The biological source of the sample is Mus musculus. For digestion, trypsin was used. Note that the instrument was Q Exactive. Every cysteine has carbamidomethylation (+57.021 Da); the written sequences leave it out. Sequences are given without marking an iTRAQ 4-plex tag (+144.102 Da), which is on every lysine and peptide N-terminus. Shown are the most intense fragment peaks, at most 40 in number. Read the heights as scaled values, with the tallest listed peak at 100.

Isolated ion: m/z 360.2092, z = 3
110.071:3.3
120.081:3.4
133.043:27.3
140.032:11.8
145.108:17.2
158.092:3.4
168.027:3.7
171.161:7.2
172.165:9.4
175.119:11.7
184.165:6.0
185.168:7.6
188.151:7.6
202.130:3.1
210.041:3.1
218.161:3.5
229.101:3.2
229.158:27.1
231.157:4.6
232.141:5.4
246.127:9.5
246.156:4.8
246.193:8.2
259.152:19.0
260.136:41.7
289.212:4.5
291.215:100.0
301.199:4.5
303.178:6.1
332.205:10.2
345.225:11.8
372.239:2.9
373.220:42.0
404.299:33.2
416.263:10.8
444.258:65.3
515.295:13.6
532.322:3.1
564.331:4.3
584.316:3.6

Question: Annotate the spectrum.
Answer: 291.22 = y1, 404.30 = y2, 564.33 = y3, 260.14 = b1, 373.22 = b2, 444.26 = b3, 515.30 = b4, 232.14 = a1, 345.23 = a2, 416.26 = a3, 133.04 = imm C(cam), 145.11 = whole tag

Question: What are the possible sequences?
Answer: DLAACIK, 0.99

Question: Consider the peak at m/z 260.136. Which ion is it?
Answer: m/z 260.136 is identified as b1, representing the first residue (D), charge 1+.

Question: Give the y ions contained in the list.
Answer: y1, y2 and y3.

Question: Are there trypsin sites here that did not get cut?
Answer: No missed sites.

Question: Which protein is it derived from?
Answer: Isocitrate dehydrogenase [NADP] cytoplasmic (Idh1, O88844), residues 375 to 381.